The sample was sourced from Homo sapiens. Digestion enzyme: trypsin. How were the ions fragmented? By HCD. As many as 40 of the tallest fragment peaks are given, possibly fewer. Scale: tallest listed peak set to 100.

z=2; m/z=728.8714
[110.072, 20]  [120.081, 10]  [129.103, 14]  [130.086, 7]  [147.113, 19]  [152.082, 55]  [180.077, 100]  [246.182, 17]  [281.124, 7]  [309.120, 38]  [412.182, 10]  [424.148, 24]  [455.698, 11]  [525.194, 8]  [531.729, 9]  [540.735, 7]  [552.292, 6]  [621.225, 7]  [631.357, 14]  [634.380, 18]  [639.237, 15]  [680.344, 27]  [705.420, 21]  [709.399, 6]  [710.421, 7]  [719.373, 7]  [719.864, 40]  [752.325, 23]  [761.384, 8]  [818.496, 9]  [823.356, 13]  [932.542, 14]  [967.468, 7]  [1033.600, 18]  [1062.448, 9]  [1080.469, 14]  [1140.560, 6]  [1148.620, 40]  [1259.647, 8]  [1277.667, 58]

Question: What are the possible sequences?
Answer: [Acetyl]-HEDTNLASSTIVK - 0.99

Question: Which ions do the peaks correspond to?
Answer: 180.08 is b1, 1277.67 is y12, 152.08 is a1, 1148.62 is y11, 719.86 is precursor-H2O 2+, 309.12 is b2, 424.15 is b3, 752.33 is b6, 705.42 is y7, 110.07 is imm(H), 147.11 is y1, 1033.60 is y10, 634.38 is y6, 246.18 is y2, 639.24 is b5, 1080.47 is b10-H2O, 932.54 is y9, 129.10 is y1-H2O, 823.36 is b7, 455.70 is b8 2+, 412.18 is b7 2+, 818.50 is y8, 525.19 is b4, 1259.65 is y12-H2O, 621.23 is b5-H2O, 540.74 is b10-H2O 2+, 130.09 is y1-NH3, 281.12 is a2

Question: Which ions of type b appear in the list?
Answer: b1, b2, b3, b4, b5, b6, b7 and b8.

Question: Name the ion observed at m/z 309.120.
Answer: It is b2 at m/z 309.120: the first 2 residues (HE), charge 1+.

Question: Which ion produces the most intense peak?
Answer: m/z 180.077, ion b1, the first residue (H), charge 1+.